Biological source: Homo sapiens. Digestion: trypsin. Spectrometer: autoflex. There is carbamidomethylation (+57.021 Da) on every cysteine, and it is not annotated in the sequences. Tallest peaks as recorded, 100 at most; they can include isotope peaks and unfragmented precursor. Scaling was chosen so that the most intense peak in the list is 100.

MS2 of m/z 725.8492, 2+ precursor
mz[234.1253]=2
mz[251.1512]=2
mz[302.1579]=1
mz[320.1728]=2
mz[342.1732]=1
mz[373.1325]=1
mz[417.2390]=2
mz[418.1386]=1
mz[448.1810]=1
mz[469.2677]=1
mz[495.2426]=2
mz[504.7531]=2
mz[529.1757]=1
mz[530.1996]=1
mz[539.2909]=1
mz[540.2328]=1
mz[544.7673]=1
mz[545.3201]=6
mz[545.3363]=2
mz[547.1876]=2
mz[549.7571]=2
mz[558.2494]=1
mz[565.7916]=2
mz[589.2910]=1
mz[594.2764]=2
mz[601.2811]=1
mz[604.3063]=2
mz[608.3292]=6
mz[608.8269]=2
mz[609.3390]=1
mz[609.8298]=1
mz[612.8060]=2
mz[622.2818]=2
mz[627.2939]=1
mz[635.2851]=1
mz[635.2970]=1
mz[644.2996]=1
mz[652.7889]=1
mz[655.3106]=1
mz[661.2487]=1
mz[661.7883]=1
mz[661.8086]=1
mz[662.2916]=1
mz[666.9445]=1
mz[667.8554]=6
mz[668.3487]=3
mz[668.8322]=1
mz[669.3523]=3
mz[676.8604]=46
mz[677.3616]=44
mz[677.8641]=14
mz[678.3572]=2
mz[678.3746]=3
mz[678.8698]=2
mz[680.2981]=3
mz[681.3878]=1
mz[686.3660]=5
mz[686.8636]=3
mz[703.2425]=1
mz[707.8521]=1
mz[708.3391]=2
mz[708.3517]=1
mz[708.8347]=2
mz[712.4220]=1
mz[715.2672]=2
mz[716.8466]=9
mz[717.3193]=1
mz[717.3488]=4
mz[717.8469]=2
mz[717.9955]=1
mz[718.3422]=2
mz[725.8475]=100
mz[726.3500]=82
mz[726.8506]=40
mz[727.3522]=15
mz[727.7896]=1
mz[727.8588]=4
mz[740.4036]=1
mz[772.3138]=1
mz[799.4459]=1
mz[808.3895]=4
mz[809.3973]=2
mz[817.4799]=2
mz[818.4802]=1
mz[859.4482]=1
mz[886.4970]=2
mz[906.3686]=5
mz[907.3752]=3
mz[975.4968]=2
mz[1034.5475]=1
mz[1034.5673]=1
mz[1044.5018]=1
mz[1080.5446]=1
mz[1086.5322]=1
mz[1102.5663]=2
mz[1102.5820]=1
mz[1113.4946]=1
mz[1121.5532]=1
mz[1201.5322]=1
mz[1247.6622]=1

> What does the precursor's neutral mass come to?
The expression (m/z − 1.00728) × 2 evaluates to 1449.684 Da.

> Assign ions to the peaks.
545.3363 is y5 | 817.4799 is y8 +SGK | 251.1512 is b2 +HL | 547.1876 is b4 +S(+79.97)E | 906.3686 is b8 | 652.7889 is b12^2+ | 712.4220 is y7-H2O | 886.4970 is y9-H2O | 1102.5663 is y11-H3PO4 | 608.3292 is y12-H3PO4^2+ | 320.1728 is b3-H3PO4 | 529.1757 is b4-H2O | 703.2425 is b6-H2O | 680.2981 is b7-H3PO4 | 808.3895 is b8-H3PO4 | 549.7571 is b10-H2O^2+ | 676.8604 is precursor-H3PO4^2+ | 716.8466 is precursor-H2O^2+ | 725.8475 is precursor^2+ | 608.8269 is y12-H3PO4^2+ 13C | 677.3616 is precursor-H3PO4^2+ 13C | 677.8641 is precursor-H3PO4^2+ 13C2 | 717.3488 is precursor-H2O^2+ 13C | 717.8469 is precursor-H2O^2+ 13C2 | 718.3422 is precursor-H2O^2+ 13C3 | 726.3500 is precursor^2+ 13C | 726.8506 is precursor^2+ 13C2 | 727.3522 is precursor^2+ 13C3 | 809.3973 is b8-H3PO4 13C | 818.4802 is y8 13C | 907.3752 is b8 13C

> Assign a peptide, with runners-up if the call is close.
1. HLS(+79.97)ESSGKPLSTK, 95%

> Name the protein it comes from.
Mitotic interactor and substrate of PLK1 (MISP, Q8IVT2), residues 469 to 481.

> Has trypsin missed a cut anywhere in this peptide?
Missed cleavages: none.

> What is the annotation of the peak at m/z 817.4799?
m/z 817.4799 is assigned as y8, that is, the last 8 residues (SGKPLSTK), charge 1+.